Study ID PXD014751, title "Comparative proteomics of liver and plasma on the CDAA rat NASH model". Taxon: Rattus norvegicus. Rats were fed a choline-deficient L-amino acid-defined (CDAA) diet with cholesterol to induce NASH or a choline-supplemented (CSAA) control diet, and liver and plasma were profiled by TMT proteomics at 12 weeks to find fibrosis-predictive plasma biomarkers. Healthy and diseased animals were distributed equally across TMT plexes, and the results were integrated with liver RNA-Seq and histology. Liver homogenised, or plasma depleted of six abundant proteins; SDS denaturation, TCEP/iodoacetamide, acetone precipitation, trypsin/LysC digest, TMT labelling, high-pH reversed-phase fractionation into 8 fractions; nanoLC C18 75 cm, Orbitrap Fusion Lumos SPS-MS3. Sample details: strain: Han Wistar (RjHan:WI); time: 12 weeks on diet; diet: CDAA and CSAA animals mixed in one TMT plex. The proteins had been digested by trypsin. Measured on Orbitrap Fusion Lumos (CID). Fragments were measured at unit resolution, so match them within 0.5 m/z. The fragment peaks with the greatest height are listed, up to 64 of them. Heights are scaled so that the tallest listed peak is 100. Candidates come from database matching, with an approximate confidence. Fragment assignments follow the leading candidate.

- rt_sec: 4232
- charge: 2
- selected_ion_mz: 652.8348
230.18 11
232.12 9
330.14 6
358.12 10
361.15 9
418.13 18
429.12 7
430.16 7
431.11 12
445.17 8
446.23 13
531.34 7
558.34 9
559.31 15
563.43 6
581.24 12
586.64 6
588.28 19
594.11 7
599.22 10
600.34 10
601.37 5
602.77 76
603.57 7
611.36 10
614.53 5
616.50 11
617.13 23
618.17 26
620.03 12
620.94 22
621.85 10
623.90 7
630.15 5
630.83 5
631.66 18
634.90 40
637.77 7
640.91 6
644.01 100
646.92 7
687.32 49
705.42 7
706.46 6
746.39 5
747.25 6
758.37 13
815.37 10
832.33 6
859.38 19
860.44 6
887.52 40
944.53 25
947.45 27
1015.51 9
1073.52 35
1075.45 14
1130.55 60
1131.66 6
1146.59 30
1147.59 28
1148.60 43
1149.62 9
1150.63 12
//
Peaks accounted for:
- 232.12: y2
- 361.15: y3
- 618.17: y5
- 747.25: y6
- 947.45: y8
- 358.12: b1
- 445.17: b2
- 558.34: b3
- 687.32: b4
- 815.37: b5
- 944.53: b6
- 1073.52: b7
- 1130.55: b8
- 330.14: a1
- 644.01: precursor-H2O++
- 1131.66: b8 13C
ID: [TMT6plex]-QSLEQEEGR
Match confidence: near certain
Calculated mass: 1303.6571 Da | Mass error: -1.6 ppm | Explained intensity: 37% | Backbone bonds with an ion: 8 of 8 | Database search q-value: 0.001 | Source protein: Apoptotic chromatin condensation inducer in the nucleus (Acin1, E9PST5) | Residues the ladder does not order: none